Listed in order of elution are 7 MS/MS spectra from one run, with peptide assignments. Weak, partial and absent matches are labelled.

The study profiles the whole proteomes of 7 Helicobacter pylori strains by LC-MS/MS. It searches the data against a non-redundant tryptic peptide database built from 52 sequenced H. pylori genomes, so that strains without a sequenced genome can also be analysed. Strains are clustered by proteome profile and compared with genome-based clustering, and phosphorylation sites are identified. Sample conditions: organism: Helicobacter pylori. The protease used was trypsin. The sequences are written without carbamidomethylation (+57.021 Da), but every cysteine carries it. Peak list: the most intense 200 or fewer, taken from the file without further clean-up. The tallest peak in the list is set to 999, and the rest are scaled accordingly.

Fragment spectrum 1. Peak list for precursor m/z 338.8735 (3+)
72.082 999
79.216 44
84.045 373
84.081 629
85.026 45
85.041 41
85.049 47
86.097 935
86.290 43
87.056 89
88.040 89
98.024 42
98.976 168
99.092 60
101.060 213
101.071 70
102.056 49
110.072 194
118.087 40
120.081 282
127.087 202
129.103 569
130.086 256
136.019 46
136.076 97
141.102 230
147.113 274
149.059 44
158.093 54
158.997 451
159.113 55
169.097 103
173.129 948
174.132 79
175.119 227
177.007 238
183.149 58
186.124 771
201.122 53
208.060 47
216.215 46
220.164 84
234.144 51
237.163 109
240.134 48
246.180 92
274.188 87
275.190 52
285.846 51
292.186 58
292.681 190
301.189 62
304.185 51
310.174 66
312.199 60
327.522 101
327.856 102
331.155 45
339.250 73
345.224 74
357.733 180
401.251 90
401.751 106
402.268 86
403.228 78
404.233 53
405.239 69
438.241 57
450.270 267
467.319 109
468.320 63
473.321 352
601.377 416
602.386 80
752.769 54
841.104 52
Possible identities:
#1 NVSIQGLRK (firm)
Elemental formula: C43H79N15O13
Precursor mass error: +0.5 ppm
Taxon: Helicobacter pylori
Measured neutral mass: 1013.599 Da
Ions assigned:
Imm-V: 72.08
Imm-L/I: 86.10
a2: 186.12
Imm-K-NH3: 84.08
y1-H2O: 129.10
y5: 601.38
Imm-Q-NH3: 84.05
y4: 473.32
y1: 147.11
y1-NH3: 130.09
y5-NH3 2+: 292.68
y6 2+: 357.73
y4 2+: 237.16
y7 2+: 401.25
a1: 87.06
y5 13C: 602.39
Imm-Q: 101.07
y5 2+: 301.19

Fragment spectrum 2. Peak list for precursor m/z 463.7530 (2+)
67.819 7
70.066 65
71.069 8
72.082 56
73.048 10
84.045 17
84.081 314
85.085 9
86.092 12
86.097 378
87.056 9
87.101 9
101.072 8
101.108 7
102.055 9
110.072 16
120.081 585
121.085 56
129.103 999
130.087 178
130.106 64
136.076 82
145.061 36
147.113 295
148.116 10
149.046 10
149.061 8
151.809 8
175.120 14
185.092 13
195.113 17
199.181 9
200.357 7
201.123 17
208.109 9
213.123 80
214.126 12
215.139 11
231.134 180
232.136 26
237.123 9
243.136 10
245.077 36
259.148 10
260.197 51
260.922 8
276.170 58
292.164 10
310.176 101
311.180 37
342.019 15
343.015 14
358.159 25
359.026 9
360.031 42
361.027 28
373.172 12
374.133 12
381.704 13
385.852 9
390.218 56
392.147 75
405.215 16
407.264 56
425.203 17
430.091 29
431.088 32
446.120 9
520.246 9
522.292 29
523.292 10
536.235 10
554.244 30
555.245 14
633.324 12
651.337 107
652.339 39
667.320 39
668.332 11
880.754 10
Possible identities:
#1 FKEDFIK (fair)
#2 FKEDFLK (speculative)
Leucine and isoleucine cannot be told apart here.
Measured neutral mass: 925.491 Da
Ions assigned (best match):
y1-H2O: 129.10
Imm-F: 120.08
Imm-L/I: 86.10
Imm-K-NH3: 84.08
y1: 147.11
y1-NH3: 130.09
y5: 651.34
int. EDF: 392.15
y1-H2O 13C: 130.11
b2: 276.17
y3: 407.26
y6 2+: 390.22
Imm-F 13C: 121.09
y2: 260.20
y5 13C: 652.34
b5: 667.32
int. ED: 245.08
y4: 522.29
Imm-E-H2O: 84.05
b3: 405.22
y6-NH3 2+: 381.70
y5-H2O: 633.32
int. EDF-H2O: 374.13
int. KED: 373.17
b2-NH3: 259.15
y4 13C: 523.29
y1 13C: 148.12
Imm-L/I 13C: 87.10
b4: 520.25
Imm-K-NH3 13C: 85.09
Imm-E: 102.06
Imm-K: 101.11

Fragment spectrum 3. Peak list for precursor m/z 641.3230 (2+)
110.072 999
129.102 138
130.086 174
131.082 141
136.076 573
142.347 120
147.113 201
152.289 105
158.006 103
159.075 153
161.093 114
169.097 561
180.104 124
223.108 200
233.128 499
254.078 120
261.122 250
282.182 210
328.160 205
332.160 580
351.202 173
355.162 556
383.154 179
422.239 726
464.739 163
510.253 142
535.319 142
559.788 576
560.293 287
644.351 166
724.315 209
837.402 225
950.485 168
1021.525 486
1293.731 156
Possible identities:
#1 YPAIICHVHAT (firm)
Elemental formula: C58H88N16O15S
Precursor mass error: -1.7 ppm
Measured neutral mass: 1280.631 Da
Ions assigned:
Imm-H: 110.07
b3: 332.16
y10 2+: 559.79
Imm-Y: 136.08
int. PA: 169.10
a2: 233.13
y9: 1021.53
y10 2+ 13C: 560.29
b2: 261.12
y7: 837.40
int. PAI: 282.18
y6: 724.32
y3: 328.16
y8: 950.49

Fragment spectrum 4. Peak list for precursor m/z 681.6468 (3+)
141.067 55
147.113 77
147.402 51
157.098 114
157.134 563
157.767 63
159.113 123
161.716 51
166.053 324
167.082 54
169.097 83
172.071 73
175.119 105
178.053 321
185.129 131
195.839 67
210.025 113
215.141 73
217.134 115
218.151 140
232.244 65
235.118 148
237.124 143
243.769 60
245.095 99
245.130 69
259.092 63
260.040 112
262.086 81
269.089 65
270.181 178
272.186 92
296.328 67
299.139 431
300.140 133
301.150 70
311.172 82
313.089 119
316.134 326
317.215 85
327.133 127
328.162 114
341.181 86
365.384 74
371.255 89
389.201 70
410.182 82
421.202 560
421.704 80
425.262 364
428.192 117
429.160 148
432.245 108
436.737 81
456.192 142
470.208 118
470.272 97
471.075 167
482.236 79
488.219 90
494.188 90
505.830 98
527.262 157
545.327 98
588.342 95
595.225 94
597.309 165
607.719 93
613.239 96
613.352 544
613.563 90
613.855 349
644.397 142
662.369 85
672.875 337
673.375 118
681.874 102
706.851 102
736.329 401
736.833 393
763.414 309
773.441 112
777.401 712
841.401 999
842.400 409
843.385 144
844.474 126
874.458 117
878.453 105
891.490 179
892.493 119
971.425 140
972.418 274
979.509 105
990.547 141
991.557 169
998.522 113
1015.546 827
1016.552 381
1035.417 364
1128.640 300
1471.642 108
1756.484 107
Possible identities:
#1 VGNGPFPSEDTTPM(+15.99)GDHLR (good)
Elemental formula: C86H131N25O31S
Precursor mass error: +1.1 ppm
Taxon: Helicobacter pylori
Measured neutral mass: 2041.919 Da
Ions assigned:
y7: 841.40
y7-CH4SO: 777.40
y7 2+: 421.20
y7 13C: 842.40
y13 2+: 736.33
y13 2+ 13C: 736.83
y3: 425.26
y18 2+: 972.42
y5: 597.31
int. PSED: 429.16
b4: 328.16
b2: 157.10
y13: 1471.64
y1: 175.12
y8-CH4SO: 878.45
y7 2+ 13C: 421.70
y7-CH4SO 2+: 389.20

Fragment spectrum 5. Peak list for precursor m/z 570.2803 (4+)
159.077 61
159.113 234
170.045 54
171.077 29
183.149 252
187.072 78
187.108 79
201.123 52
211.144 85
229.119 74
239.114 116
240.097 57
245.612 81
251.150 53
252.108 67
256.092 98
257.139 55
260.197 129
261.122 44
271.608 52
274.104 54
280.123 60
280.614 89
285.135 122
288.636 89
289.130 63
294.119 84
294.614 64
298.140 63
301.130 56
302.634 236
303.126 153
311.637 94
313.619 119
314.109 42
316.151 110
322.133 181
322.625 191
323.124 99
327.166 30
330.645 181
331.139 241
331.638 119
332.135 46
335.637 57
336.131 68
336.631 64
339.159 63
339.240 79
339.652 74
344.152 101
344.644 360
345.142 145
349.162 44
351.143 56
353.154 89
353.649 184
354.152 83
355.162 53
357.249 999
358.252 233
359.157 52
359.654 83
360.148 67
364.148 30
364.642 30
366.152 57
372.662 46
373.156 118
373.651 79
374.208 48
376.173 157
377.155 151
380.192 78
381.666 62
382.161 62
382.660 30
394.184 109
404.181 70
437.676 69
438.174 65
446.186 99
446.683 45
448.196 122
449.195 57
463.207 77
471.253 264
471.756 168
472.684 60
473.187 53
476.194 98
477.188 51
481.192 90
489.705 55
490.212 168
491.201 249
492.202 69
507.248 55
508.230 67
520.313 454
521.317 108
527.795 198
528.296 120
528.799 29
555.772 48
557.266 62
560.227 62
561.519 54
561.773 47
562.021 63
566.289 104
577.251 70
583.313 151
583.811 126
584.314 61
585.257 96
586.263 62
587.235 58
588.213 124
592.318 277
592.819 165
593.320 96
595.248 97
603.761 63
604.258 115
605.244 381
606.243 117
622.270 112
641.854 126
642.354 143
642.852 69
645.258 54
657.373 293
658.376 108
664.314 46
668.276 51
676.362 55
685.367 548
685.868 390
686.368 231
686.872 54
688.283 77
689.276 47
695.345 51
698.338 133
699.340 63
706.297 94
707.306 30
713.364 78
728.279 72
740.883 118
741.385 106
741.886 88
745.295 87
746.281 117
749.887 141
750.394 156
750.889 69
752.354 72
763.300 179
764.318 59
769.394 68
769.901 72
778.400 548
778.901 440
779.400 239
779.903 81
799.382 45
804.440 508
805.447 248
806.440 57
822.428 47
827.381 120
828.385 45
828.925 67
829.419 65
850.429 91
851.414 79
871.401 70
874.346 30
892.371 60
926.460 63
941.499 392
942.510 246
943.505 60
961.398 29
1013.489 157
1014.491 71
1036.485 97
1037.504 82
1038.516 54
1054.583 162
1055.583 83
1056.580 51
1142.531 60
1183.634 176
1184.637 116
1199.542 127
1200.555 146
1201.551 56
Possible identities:
#1 QQHNNTGESVELHFHYPIK (firm)
Elemental formula: C101H148N30O31
Precursor mass error: -0.3 ppm
Measured neutral mass: 2277.092 Da
Ions assigned:
y3: 357.25
y11 2+: 685.37
y13 2+: 778.40
y6: 804.44
y4: 520.31
y13 2+ 13C: 778.90
y7: 941.50
y11 2+ 13C: 685.87
b5-NH3: 605.24
y5: 657.37
y9 2+: 592.32
y7 2+: 471.25
int. PI-CO: 183.15
b4-NH3: 491.20
y6 13C: 805.45
y7 13C: 942.51
y13 2+ 13C2: 779.40
b5-H2O 2+: 302.63
int. SV-CO: 159.11
y3 13C: 358.25
y11 2+ 13C2: 686.37
y8 2+: 527.80
b6-NH3 2+: 353.65
y9: 1183.63
b4-H2O: 490.21
y7 2+ 13C: 471.76
y9 2+ 13C: 592.82
y8: 1054.58
b3-H2O: 376.17
y12 2+ 13C: 750.39
b5-NH3 2+: 303.13
b3-NH3: 377.16
y9-H2O 2+: 583.31
y10 2+ 13C: 642.35
y12 2+: 749.89
y2: 260.20
y9-H2O 2+ 13C: 583.81
y10 2+: 641.85
int. HF: 285.14
int. FHY: 448.20
y8 2+ 13C: 528.30
y12-H2O 2+: 740.88
b5-NH3 13C: 606.24
y9 13C: 1184.64
b2-H2O: 239.11
b5-H2O: 604.26
b5: 622.27
int. ESV: 316.15
b3: 394.18
y4 13C: 521.32
y5 13C: 658.38
y12-H2O 2+ 13C: 741.39
b8-H2O 2+: 446.19
int. GES-H2O: 256.09
y9 2+ 13C2: 593.32
int. HFHY: 585.26
b6-NH3: 706.30
b5 2+: 311.64
b6-H2O 2+: 353.15
y12-H2O 2+ 13C2: 741.89
int. PI: 211.14
b6-NH3 2+ 13C: 354.15
y8 13C: 1055.58
y13 2+ 13C3: 779.90
b4-H2O 2+: 245.61
int. SV: 187.11
y3-H2O: 339.24
int. ELH: 380.19
int. GE: 187.07
int. VE: 229.12
y13-H2O 2+ 13C: 769.90
b4-NH3 13C: 492.20
y12 2+ 13C2: 750.89
y10 2+ 13C2: 642.85
y13-H2O 2+: 769.39
b4: 508.23
y14 2+: 828.93
int. HN: 252.11
int. ESV-H2O: 298.14
b11-H2O 2+: 603.76
b7-H2O 2+: 381.67
int. HFHY 13C: 586.26
b7-NH3 2+: 382.16
y9-H2O 2+ 13C2: 584.31
int. TG: 159.08
y7 13C2: 943.51
int. HNN: 366.15
b2-NH3: 240.10
int. HY: 301.13
int. HF-CO: 257.14
b9-H2O 2+: 489.71
y11-H2O 2+: 676.36
y11 2+ 13C3: 686.87
int. GES: 274.10
int. LH: 251.15
int. VE-CO: 201.12
y8 13C2: 1056.58
int. YPI: 374.21
b8-H2O 2+ 13C: 446.68
int. YP: 261.12
b7-NH3 2+ 13C: 382.66
b6-NH3 13C: 707.31
y8 2+ 13C2: 528.80

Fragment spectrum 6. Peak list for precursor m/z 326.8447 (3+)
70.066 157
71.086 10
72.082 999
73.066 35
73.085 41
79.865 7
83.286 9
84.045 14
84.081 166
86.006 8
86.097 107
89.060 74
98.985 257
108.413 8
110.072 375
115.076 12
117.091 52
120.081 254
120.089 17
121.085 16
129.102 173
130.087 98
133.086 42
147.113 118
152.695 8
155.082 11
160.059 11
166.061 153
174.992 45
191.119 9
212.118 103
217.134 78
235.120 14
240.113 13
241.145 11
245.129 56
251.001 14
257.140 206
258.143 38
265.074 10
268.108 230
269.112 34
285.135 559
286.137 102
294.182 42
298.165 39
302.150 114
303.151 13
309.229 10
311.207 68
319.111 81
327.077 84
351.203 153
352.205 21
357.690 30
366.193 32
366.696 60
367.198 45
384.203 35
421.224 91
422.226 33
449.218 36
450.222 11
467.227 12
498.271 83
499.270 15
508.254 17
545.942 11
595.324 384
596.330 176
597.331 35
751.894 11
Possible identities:
#1 VFHPFGFK (firm)
Elemental formula: C51H67N11O9
Precursor mass error: -0.1 ppm
Measured neutral mass: 977.512 Da
Ions assigned:
Imm-V: 72.08
int. FH: 285.14
y5: 595.32
Imm-H: 110.07
Imm-F: 120.08
int. FH-CO: 257.14
y5 13C: 596.33
y1-H2O: 129.10
Imm-K-NH3: 84.08
Imm-P: 70.07
y3: 351.20
y1: 147.11
int. PFG: 302.15
int. FH 13C: 286.14
y1-NH3: 130.09
y4: 498.27
int. PF-CO: 217.13
y6 2+: 366.70
int. PF: 245.13
y6 2+ 13C: 367.20
y2: 294.18
Imm-V 13C: 73.09
y5 2+: 298.17
int. FH-CO 13C: 258.14
int. PFGF: 449.22
b3: 384.20
y5 13C2: 597.33
b3-H2O: 366.19
y3 13C: 352.21
Imm-F 13C: 121.09
y4 13C: 499.27
int. HP: 235.12
int. PFG 13C: 303.15
int. PFGF 13C: 450.22

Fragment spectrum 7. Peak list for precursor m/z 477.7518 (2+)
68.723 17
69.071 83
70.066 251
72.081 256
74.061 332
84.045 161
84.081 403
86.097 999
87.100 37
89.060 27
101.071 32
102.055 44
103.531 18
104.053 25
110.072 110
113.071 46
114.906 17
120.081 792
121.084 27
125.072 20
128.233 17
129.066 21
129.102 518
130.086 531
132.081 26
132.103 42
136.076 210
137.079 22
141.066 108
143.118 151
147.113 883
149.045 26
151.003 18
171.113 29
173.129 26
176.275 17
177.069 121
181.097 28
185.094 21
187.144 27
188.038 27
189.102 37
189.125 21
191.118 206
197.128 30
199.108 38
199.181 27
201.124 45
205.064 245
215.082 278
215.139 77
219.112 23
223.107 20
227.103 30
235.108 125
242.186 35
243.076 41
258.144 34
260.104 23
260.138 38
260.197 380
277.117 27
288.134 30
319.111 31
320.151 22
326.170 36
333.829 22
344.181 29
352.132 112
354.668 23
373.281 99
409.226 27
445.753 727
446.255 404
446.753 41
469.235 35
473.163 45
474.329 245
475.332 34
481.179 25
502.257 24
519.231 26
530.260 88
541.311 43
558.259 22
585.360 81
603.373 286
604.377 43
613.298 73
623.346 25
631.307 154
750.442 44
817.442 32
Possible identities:
#1 M(+15.99)GFETLIK (tentative)
#2 M(+15.99)GFETLLK (tentative)
Leucine and isoleucine cannot be told apart here.
Measured neutral mass: 953.489 Da
Ions assigned (best match):
Imm-L/I: 86.10
y1: 147.11
Imm-F: 120.08
precursor-CH4SO 2+: 445.75
y1-NH3: 130.09
y1-H2O: 129.10
precursor-CH4SO 2+ 13C: 446.26
Imm-K-NH3: 84.08
y2: 260.20
Imm-T: 74.06
y5: 603.37
b2: 205.06
y4: 474.33
Imm-E-H2O: 84.05
b6-CH4SO: 631.31
a2: 177.07
b3: 352.13
b2-CH4SO: 141.07
y3: 373.28
y5-H2O: 585.36
int. TL: 215.14
Imm-E: 102.06
y6: 750.44
y5 13C: 604.38
precursor-CH4SO 2+ 13C2: 446.75
Imm-L/I 13C: 87.10
int. ETL-H2O: 326.17
y2-H2O: 242.19
precursor-NH3 2+: 469.24
y4 13C: 475.33
int. TL-H2O: 197.13
b3-CH4SO: 288.13
int. ETL: 344.18
int. FE: 277.12
int. TL-CO: 187.14
Imm-F 13C: 121.08
Imm-M: 104.05
b4: 481.18